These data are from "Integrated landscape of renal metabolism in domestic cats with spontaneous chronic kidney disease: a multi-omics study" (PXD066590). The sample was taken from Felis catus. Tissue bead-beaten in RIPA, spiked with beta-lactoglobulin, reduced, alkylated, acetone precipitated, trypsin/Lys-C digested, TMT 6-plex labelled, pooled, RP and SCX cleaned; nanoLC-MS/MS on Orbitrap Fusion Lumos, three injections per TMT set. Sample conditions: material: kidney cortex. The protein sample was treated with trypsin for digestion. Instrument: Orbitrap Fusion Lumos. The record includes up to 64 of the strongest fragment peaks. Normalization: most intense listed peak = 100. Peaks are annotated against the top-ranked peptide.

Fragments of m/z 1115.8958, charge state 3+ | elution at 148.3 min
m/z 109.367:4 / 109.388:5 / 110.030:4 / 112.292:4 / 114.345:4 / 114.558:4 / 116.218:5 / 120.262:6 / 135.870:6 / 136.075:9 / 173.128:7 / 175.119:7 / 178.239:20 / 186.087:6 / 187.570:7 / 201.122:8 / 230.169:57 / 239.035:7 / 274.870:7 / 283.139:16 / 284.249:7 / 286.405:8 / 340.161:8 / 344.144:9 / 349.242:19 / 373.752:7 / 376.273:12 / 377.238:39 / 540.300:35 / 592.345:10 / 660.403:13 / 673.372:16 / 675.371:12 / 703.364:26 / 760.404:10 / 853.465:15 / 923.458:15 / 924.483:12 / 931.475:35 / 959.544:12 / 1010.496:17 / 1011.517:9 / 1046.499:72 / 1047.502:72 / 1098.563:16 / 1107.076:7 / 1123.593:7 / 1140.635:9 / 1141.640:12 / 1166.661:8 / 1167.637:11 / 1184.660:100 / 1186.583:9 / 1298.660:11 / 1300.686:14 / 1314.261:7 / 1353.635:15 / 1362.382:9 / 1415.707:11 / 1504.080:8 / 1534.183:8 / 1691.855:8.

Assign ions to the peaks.
immonium Y 136.075
intact tag 230.169
internal PGQ 283.139
internal GPGQ 340.161
internal LDD 344.144
y1 376.273
y3 592.345
b4 673.372
b5 760.404
y5 853.465
b6 923.458
y6 924.483
y16-H2O^2+ 931.475
b7 1010.496
y7 1011.517
y8 1098.563
b8 1123.593
y10 1298.660
b10 1353.635

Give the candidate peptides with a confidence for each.
[+229.1629]-ISENSYSLDDLEIGPGQLSSSAFNSEK[+229.1629]
Assignment confidence: 0.99
Likely interfering peptide: [+229.1629]-FYYIDDPQGLEVTITAR, charge 2, m/z 1115.58; its peaks: y1 175.119, b2 540.300, y6 660.403, b3 703.364, y9 959.544, b6 1046.499, y11 1184.660